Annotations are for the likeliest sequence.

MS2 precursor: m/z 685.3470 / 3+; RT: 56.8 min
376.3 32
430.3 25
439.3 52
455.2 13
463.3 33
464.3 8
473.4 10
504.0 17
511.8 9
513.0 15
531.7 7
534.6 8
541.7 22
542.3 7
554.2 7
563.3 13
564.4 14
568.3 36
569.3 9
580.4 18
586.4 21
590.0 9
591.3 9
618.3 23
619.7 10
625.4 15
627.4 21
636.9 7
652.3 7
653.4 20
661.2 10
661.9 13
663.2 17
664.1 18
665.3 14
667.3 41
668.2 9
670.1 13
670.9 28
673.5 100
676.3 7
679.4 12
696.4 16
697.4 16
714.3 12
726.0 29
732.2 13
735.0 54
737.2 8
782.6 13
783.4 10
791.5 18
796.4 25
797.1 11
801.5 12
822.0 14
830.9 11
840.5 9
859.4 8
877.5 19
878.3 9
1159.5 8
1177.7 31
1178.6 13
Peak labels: 376.3 y1 | 439.3 y6++ | 463.3 y2 | 464.3 y2 iso1 | 473.4 b6 | 513.0 y7++ | 563.3 y8++ | 564.4 y3 | 568.3 b7-H2O | 569.3 b7-H2O iso1 | 580.4 b14-H2O++ | 586.4 b7 | 625.4 b8-H2O | 627.4 y10++ | 670.9 y11++ | 679.4 y4 | 696.4 b9-H2O | 714.3 b9 | 735.0 y13++ | 791.5 y14++ | 796.4 b18++ | 801.5 b10 | 830.9 b19-H2O++ | 859.4 y6-H2O | 877.5 y6 | 878.3 y6 iso1 | 1159.5 b14-H2O | 1177.7 b14
Putative IDs:
1. GTGSGLIGASGATM(+15.99)PTDTSK(+229.16) - confident, 99%
Formula: C81[13C]4H145N22[15N]O33S | Calculated monoisotopic mass: 2053.0200 Da | Precursor error: -0.4 ppm | Matched intensity: 49% | Bonds covered: 11 of 19 | From protein: Chromobox protein homolog 2 (CBX2, Q14781) | Position in protein: 391-410

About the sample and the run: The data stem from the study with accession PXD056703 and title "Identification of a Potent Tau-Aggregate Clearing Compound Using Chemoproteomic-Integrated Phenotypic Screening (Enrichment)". organism=Homo sapiens. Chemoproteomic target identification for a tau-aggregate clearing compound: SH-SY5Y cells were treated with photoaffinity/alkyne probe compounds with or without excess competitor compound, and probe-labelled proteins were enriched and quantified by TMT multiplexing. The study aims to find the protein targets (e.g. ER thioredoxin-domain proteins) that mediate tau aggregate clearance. Digestion enzyme: trypsin. Spectra were acquired by CID fragmentation; the instrument was Orbitrap Fusion Lumos. Fragment tolerance: 0.5 m/z.